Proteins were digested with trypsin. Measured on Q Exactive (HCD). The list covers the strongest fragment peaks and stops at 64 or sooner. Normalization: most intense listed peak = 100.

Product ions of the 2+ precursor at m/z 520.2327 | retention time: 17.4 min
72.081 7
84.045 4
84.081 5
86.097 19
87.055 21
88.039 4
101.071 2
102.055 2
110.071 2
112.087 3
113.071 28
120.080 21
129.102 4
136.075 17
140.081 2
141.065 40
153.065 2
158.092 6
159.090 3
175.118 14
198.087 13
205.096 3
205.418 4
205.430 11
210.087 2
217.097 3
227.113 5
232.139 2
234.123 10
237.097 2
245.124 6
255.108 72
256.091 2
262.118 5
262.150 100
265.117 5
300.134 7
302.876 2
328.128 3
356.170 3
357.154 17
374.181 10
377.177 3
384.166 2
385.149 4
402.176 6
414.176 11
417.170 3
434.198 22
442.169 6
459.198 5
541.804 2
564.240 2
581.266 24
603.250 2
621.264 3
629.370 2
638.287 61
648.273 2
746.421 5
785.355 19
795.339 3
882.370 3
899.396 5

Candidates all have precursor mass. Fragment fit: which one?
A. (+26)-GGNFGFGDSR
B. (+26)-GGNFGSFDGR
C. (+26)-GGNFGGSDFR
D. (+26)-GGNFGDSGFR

Best fit: A

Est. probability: 85%
Identified fragments: 262.150 is y2; 255.108 is b3; 638.287 is y6; 141.065 is b2; 113.071 is a2; 581.266 is y5; 434.198 is y4; 120.080 is F immonium; 87.055 is N immonium; 785.355 is y7; 175.118 is y1; 234.123 is int(NF-CO); 374.181 is a4; 402.176 is b4; 158.092 is y1-NH3; 442.169 is b5-NH3; 245.124 is y2-NH3; 899.396 is y8; 262.118 is int(NF); 227.113 is a3; 459.198 is b5; 84.045 is b1; 385.149 is b4-NH3; 88.039 is D immonium; 205.096 is int(FG); 882.370 is y8-NH3; 112.087 is R-NH3 immonium; 377.177 is y3; 417.170 is y4-NH3; 621.264 is y6-NH3; 384.166 is b4-H2O; 237.097 is b3-H2O; 564.240 is y5-NH3